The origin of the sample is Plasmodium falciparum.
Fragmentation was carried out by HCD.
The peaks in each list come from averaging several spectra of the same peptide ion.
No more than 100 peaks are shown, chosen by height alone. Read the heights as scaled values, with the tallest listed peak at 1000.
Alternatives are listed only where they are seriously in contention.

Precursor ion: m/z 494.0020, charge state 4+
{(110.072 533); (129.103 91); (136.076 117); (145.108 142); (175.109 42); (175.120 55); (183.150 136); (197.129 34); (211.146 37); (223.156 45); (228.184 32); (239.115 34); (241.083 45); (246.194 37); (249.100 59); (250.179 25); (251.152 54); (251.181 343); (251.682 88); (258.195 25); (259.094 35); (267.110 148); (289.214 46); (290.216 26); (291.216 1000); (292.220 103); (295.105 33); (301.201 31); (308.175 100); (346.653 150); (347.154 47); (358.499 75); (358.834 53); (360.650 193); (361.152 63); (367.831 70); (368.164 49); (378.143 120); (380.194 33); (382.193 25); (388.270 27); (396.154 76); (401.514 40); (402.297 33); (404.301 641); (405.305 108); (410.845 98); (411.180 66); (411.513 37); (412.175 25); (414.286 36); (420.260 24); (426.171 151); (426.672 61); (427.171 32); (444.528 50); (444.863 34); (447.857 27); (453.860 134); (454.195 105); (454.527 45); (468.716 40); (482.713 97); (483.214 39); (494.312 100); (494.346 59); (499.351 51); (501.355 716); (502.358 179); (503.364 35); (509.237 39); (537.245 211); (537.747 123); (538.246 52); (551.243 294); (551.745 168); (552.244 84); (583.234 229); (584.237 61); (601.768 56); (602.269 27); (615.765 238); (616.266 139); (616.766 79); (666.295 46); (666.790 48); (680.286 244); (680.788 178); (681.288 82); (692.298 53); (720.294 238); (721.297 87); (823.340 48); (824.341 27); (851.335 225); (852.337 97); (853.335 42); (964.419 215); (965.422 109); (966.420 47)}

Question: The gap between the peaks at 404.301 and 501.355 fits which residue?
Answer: Subtraction gives 97.054, which matches the residue mass of proline (P) (97.053).

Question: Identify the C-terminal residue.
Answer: Lysine, K.

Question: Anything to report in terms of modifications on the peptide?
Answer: Yes. Modification list: an iTRAQ 4-plex tag on the N-terminus, carbamidomethylation on C2 and an iTRAQ 4-plex tag on K13.

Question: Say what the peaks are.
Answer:
| m/z | ion |
|---|---|
| 110.072 | H immonium |
| 136.076 | Y immonium |
| 145.108 | intact tag |
| 183.150 | IP-CO internal |
| 211.146 | IP internal |
| 223.156 | IH-CO internal |
| 239.115 | HE-CO internal |
| 241.083 | EE-H2O internal |
| 249.100 | HE-H2O internal |
| 251.152 | IH internal |
| 251.181 | y3^2 |
| 251.682 | y3^2 13C |
| 259.094 | EE internal |
| 267.110 | HE internal |
| 291.216 | y1 |
| 292.220 | y1 13C |
| 308.175 | b1 |
| 360.650 | b4^2 |
| 361.152 | b4^2 13C |
| 367.831 | b7^3 |
| 368.164 | b7^3 13C |
| 378.143 | HEE-H2O internal |
| 380.194 | IHE internal |
| 382.193 | HMI internal |
| 396.154 | HEE internal |
| 404.301 | y2 |
| 405.305 | y2 13C |
| 410.845 | b8^3 |
| 411.180 | b8^3 13C |
| 411.513 | b8^3 13C2 |
| 426.171 | b5^2 |
| 426.672 | b5^2 13C |
| 427.171 | b5^2 13C2 |
| 453.860 | b9^3 |
| 454.195 | b9^3 13C |
| 454.527 | b9^3 13C2 |
| 482.713 | b6^2 |
| 483.214 | b6^2 13C |
| 501.355 | y3 |
| 502.358 | y3 13C |
| 503.364 | y3 13C2 |
| 509.237 | IHEE internal |
| 551.243 | b7^2 |
| 551.745 | b7^2 13C |
| 552.244 | b7^2 13C2 |
| 583.234 | b3 |
| 584.237 | b3 13C |
| 615.765 | b8^2 |
| 616.266 | b8^2 13C |
| 616.766 | b8^2 13C2 |
| 680.286 | b9^2 |
| 680.788 | b9^2 13C |
| 681.288 | b9^2 13C2 |
| 692.298 | a4 |
| 720.294 | b4 |
| 721.297 | b4 13C |
| 823.340 | a5 |
| 824.341 | a5 13C |
| 851.335 | b5 |
| 852.337 | b5 13C |
| 853.335 | b5 13C2 |
| 964.419 | b6 |
| 965.422 | b6 13C |
| 966.420 | b6 13C2 |

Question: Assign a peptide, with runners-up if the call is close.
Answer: {"[iTRAQ4plex]-YC[Carbamidomethyl]DHMIHEEIPLK[iTRAQ4plex]": "firm"}

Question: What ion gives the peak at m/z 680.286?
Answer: m/z 680.286 corresponds to b9^2, i.e. the first 9 residues (YCDHMIHEE), charge 2+.

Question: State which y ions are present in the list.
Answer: y1, y2 and y3.